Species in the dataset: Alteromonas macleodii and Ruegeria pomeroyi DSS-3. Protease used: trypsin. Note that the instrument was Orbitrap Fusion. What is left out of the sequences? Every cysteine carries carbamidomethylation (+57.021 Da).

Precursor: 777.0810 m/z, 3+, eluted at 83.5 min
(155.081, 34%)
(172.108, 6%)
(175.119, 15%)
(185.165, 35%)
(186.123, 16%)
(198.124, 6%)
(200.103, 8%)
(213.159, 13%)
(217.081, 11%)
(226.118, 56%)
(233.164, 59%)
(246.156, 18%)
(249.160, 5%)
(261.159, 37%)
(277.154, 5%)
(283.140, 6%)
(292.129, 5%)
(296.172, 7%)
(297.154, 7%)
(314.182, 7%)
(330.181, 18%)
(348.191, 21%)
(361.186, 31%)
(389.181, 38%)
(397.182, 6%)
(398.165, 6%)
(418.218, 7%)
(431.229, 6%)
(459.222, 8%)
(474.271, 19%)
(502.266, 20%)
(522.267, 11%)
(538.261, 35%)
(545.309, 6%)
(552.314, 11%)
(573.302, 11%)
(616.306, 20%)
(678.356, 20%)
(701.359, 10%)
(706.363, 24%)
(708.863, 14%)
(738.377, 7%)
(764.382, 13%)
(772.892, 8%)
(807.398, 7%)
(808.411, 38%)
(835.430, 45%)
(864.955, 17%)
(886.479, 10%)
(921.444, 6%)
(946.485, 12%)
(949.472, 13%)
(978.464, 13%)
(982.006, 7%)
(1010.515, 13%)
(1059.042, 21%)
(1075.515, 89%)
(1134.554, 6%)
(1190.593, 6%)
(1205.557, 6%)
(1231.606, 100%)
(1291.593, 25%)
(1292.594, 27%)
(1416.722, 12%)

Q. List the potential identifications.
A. VLPGAYLAQGKPGQNPGETYIR (prob. 0.99)

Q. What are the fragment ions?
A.
| m/z | ion |
|---|---|
| 175.119 | y1 |
| 185.165 | a2 |
| 213.159 | b2 |
| 226.118 | int. PGA |
| 283.140 | int. PGQ |
| 292.129 | int. GAY |
| 314.182 | int. QGK |
| 348.191 | int. AYL |
| 389.181 | int. PGAY |
| 397.182 | int. PGQN |
| 398.165 | int. NPGE |
| 418.218 | y7++ |
| 502.266 | int. PGAYL |
| 552.314 | y4 |
| 573.302 | int. PGAYLA |
| 616.306 | y11++ |
| 706.363 | y20+++ |
| 708.863 | y13++ |
| 738.377 | y6 |
| 764.382 | y14-NH3++ |
| 772.892 | y14++ |
| 808.411 | y15++ |
| 835.430 | y7 |
| 864.955 | y16++ |
| 946.485 | y17++ |
| 949.472 | y8 |
| 982.006 | y18++ |
| 1010.515 | y19++ |
| 1059.042 | y20++ |
| 1134.554 | y10 |
| 1231.606 | y11 |
| 1416.722 | y13 |